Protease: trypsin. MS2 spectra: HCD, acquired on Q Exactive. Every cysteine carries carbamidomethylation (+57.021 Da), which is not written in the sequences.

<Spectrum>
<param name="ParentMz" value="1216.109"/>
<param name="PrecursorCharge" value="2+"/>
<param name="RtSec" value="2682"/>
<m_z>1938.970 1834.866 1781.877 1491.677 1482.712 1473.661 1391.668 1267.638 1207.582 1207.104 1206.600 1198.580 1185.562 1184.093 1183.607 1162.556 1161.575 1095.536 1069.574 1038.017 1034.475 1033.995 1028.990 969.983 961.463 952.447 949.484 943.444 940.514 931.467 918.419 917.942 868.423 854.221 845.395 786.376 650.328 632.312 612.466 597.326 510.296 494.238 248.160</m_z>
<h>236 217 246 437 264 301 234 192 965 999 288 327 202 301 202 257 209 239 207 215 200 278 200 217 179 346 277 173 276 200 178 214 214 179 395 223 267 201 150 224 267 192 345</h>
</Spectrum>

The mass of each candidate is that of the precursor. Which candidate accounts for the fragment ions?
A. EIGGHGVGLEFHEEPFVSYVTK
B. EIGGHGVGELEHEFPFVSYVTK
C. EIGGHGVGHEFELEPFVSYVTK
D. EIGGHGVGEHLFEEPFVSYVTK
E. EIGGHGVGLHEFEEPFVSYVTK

A, namely EIGGHGVGLEFHEEPFVSYVTK.

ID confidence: 99%
Fragment assignments:
y2 248.160
b5 494.238
y4 510.296
y5 597.326
b7-H2O 632.312
b7 650.328
b16++ 868.423
b17++ 917.942
b10-H2O 931.467
y8 940.514
b10 949.484
b18-H2O++ 952.447
b18++ 961.463
b19-H2O++ 1033.995
y18++ 1038.017
y9 1069.574
y10 1198.580
precursor-H2O++ 1207.104
precursor-NH3++ 1207.582
b14-H2O 1473.661
y12 1482.712
b14 1491.677
y15 1781.877
b17 1834.866